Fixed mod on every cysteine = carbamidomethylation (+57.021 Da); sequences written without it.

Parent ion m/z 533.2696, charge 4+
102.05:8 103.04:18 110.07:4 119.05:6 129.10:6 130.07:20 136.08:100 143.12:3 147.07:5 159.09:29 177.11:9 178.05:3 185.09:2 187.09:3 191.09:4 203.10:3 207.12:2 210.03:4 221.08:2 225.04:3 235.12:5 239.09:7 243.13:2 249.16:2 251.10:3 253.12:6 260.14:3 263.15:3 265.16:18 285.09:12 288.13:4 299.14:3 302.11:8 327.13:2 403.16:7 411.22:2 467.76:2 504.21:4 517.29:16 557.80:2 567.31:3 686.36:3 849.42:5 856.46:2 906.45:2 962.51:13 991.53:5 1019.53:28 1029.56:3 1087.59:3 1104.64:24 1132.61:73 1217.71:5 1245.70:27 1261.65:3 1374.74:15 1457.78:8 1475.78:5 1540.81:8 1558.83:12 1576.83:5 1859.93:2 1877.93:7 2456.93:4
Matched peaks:
102.05	imm(E)
110.07	imm(H)
136.08	imm(Y)
159.09	imm(W)
185.09	int TT-H2O
203.10	int TT
243.13	int IE
253.12	y2
260.14	int TW-CO
288.13	int TW
299.14	int YY-CO
302.11	int WD
327.13	int YY
403.16	int TWD
504.21	int TTWD
557.80	b9-H2O++
686.36	b5
849.42	b6
962.51	b7
991.53	a8
1019.53	b8
1132.61	b9
1217.71	a10
1245.70	b10
1374.74	b11
1457.78	b12-H2O
1475.78	b12
1558.83	b13-H2O
1576.83	b13
1859.93	b15-H2O
1877.93	b15
Leading candidate: KEKHYYIGIIETTWDYA
Probability correct: 0.99
Other possibilities: -
Calculated mass: 2129.0470 Da | Precursor mass error: +1.1 ppm | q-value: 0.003 | Precursor neutral mass: 2129.049 Da

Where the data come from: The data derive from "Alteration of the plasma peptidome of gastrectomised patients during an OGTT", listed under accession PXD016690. The origin of the sample is Homo sapiens. The sample: material: blood plasma; extract: acetonitrile precipitation and HLB solid-phase extraction (peptides). Protease: none. The instrument in this experiment was Q Exactive.